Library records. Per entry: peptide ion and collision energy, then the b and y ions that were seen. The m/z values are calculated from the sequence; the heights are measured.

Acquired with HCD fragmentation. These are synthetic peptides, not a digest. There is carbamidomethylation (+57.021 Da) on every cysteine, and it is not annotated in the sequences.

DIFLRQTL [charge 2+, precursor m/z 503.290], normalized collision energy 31
132.102 0.07 (y1) | 229.118 0.27 (b2) | 233.150 0.03 (y2) | 376.187 0.06 (b3) | 389.235 0.09 (y6^2) |
517.309 0.21 (y4) | 630.393 0.33 (y5) | 645.372 0.04 (b5) | 773.430 0.05 (b6) | 777.462 1.00 (y6) |
874.478 0.04 (b7)

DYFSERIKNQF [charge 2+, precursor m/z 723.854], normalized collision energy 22
166.086 0.12 (y1) | 279.098 0.37 (b2) | 294.145 0.27 (y2) | 408.188 0.31 (y3) | 426.166 0.16 (b3) |
511.275 0.12 (y8^2) | 536.283 0.24 (y4) | 577.285 0.06 (b9^2) | 584.809 0.39 (y9^2) | 641.315 0.82 (b10^2) |
666.341 0.86 (y10^2) | 798.342 0.14 (b6) | 805.468 0.20 (y6) | 911.426 0.41 (b7) | 1021.543 0.35 (y8) |
1039.521 1.00 (b8) | 1153.564 0.35 (b9) | 1168.611 0.18 (y9)

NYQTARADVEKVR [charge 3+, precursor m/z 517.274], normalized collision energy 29
175.119 0.08 (y1) | 274.187 0.02 (y2) | 278.114 0.10 (b2) | 315.700 0.05 (y5^2) | 402.282 0.05 (y3) |
406.172 0.04 (b3) | 486.783 0.03 (y8^2) | 522.301 0.11 (y9^2) | 531.325 0.04 (y4) | 572.825 0.54 (y10^2) |
630.393 0.06 (y5) | 636.855 1.00 (y11^2) | 638.818 0.04 (b11^2) | 718.386 0.13 (y12^2) | 745.420 0.01 (y6) |
920.422 0.02 (b8)

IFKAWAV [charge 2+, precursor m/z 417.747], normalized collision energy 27
118.086 0.59 (y1) | 189.123 0.19 (y2) | 261.160 0.16 (b2) | 323.689 0.03 (b5^2) | 359.208 0.10 (b6^2) |
375.203 0.12 (y3) | 389.255 0.02 (b3) | 446.240 0.07 (y4) | 460.292 0.10 (b4) | 574.335 0.83 (y5) |
646.371 0.08 (b5) | 717.408 0.27 (b6) | 721.403 1.00 (y6)

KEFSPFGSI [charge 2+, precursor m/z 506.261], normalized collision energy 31
132.102 1.00 (y1) | 219.134 0.61 (y2) | 258.145 0.44 (b2) | 276.155 0.13 (y3) | 295.153 0.11 (b5^2) |
368.687 0.06 (b6^2) | 405.213 0.23 (b3) | 492.245 0.46 (b4) | 520.277 0.22 (y5) | 589.298 0.35 (b5) |
607.309 0.06 (y6) | 736.366 0.29 (b6) | 793.388 0.54 (b7) | 880.420 0.44 (b8)

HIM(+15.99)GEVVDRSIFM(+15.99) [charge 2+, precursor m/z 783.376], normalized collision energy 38
166.053 0.25 (y1) | 251.150 1.00 (b2) | 313.122 0.14 (y2) | 398.186 0.03 (b3) | 527.261 0.02 (b9^2) |
570.777 0.04 (b10^2) | 584.250 0.06 (b5) | 627.319 0.05 (b11^2) | 669.339 0.09 (y5) | 683.318 0.05 (b6) |
782.387 0.04 (b7) | 784.366 0.05 (y6) | 883.434 0.06 (y7) | 982.503 0.07 (y8) | 1168.567 0.14 (y10) |
1315.602 0.05 (y11)

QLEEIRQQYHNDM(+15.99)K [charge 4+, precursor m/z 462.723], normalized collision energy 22
294.148 0.27 (y2) | 412.524 0.12 (y9^3) | 450.219 0.62 (y10^3) | 493.233 0.58 (y11^3) | 523.218 0.04 (y4) |
536.247 1.00 (y12^3) | 567.927 0.08 (b13^3) | 573.942 0.15 (y13^3)

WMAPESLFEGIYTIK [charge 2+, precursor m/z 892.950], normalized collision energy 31
147.113 0.12 (y1) | 260.197 0.07 (y2) | 318.127 0.87 (b2) | 361.245 0.14 (y3) | 389.164 0.32 (b3) |
524.308 0.26 (y4) | 637.392 0.07 (y5) | 694.413 0.35 (y6) | 698.872 0.55 (y12^2) | 734.390 0.17 (y13^2) |
823.456 0.30 (y7) | 970.524 0.56 (y8) | 1083.609 0.19 (y9) | 1170.641 0.45 (y10) | 1299.683 0.18 (y11) |
1396.736 1.00 (y12) | 1467.773 0.37 (y13)

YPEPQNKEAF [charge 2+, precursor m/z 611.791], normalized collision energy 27
166.086 0.31 (y1) | 237.123 0.22 (y2) | 261.123 0.33 (b2) | 366.166 0.02 (y3) | 390.166 0.50 (b3) |
417.211 0.20 (y7^2) | 429.211 0.01 (b7^2) | 481.733 0.04 (y8^2) | 493.733 0.24 (b8^2) | 529.251 0.59 (b9^2) |
530.259 0.77 (y9^2) | 608.304 0.09 (y5) | 615.277 0.08 (b5) | 729.320 0.08 (b6) | 736.362 0.03 (y6) |
833.415 1.00 (y7) | 857.415 0.12 (b7) | 962.458 0.17 (y8) | 986.458 0.13 (b8) | 1057.495 0.12 (b9) |
1059.510 0.09 (y9)

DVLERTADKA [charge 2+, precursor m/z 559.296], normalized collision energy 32
215.103 0.48 (b2) | 218.150 0.27 (y2) | 328.187 0.08 (b3) | 333.177 0.10 (y3) | 395.706 0.02 (y7^2) |
404.214 0.02 (y4) | 452.248 0.23 (y8^2) | 457.229 0.01 (b4) | 501.783 0.21 (y9^2) | 505.262 0.02 (y5) |
514.772 0.04 (b9^2) | 613.330 0.09 (b5) | 661.363 0.13 (y6) | 714.378 0.06 (b6) | 785.415 0.33 (b7) |
790.405 0.42 (y7) | 900.442 1.00 (b8) | 903.489 0.75 (y8) | 1028.537 0.02 (b9)

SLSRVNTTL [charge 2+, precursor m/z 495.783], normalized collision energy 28
132.102 0.66 (y1) | 201.123 0.41 (b2) | 233.150 0.53 (y2) | 329.188 0.07 (b6^2) | 334.197 0.04 (y3) |
379.711 0.13 (b7^2) | 430.235 0.05 (b8^2) | 444.257 0.11 (b4) | 543.325 0.16 (b5) | 657.368 0.56 (b6) |
703.410 0.07 (y6) | 758.416 0.98 (b7) | 790.442 1.00 (y7) | 859.463 0.80 (b8)

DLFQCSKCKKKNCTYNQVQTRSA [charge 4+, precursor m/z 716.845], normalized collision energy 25
177.087 0.03 (y2) | 229.118 0.13 (b2) | 281.651 0.06 (y5^2) | 331.185 0.06 (y6^2) | 333.188 0.03 (y3) |
376.187 0.03 (b3) | 434.236 0.19 (y4) | 452.236 0.06 (y8^2) | 562.294 1.00 (y5) | 600.285 0.03 (b14^3) |
654.639 0.23 (b15^3) | 661.363 0.52 (y6) | 692.654 0.32 (b16^3) | 705.358 0.03 (y17^3) | 712.363 0.13 (b11^2) |
735.340 0.68 (b17^3) | 768.362 0.65 (b18^3) | 787.712 0.06 (y19^3) | 789.421 0.16 (y7) | 811.049 0.06 (b19^3) |
830.398 0.03 (y20^3) | 879.421 0.29 (y21^3) | 899.923 0.03 (b14^2) | 903.464 0.13 (y8) | 981.455 0.13 (b15^2) |
1038.477 0.13 (b16^2) | 1102.506 0.13 (b17^2)

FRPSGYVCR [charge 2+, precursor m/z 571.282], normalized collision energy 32
175.119 0.18 (y1) | 304.177 0.37 (b2) | 335.150 0.02 (y2) | 419.697 0.24 (y7^2) | 434.218 0.02 (y3) |
497.748 0.06 (y8^2) | 545.283 0.02 (b5) | 597.281 0.01 (y4) | 654.303 0.07 (y5) | 708.346 0.10 (b6) |
741.335 0.09 (y6) | 807.415 0.15 (b7) | 838.388 1.00 (y7) | 967.445 0.05 (b8)